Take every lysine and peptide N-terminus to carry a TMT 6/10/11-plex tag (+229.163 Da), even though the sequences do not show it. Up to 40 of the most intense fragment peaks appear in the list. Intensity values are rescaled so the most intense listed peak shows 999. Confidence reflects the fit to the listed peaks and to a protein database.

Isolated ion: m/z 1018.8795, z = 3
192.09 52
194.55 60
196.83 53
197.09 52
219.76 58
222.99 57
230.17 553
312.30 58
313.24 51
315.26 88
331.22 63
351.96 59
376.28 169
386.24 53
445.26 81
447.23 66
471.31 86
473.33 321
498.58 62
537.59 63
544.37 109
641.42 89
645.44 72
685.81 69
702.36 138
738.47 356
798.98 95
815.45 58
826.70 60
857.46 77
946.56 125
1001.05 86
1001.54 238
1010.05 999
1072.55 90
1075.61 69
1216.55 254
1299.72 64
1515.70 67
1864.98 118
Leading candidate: LQGAEEEDDLEGPPSYKPPAPK (0.90)
PTMs: only the fixed ones | Molecular formula: C128[13C]12H219N28[15N]3O44 | Neutral mass: 3053.617 Da | Stretches of unproven order: L1-Q2, G3-E6, E7-D9, L10-E11, P13-K17
Annotated peaks: intact tag at 230.17 | a1+ at 315.26 | y1+ at 376.28 | b2+ at 471.31 | y2+ at 473.33 | y3+ at 544.37 | y4+ at 641.42 | y5+ at 738.47 | y11++ at 798.98 | b6+ at 857.46 | b9+ at 1216.55 | b12+ at 1515.70

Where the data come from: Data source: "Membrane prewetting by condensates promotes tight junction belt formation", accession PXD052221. organism=Canis lupus familiaris. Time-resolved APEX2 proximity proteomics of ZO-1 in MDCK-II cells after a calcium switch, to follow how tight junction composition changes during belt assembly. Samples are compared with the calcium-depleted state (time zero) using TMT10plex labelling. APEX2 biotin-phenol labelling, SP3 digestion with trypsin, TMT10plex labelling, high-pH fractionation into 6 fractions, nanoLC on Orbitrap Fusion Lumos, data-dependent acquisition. Conditions of this sample: strain: MDCK-II. The digest was prepared with trypsin. The instrument in this experiment was Orbitrap Fusion Lumos.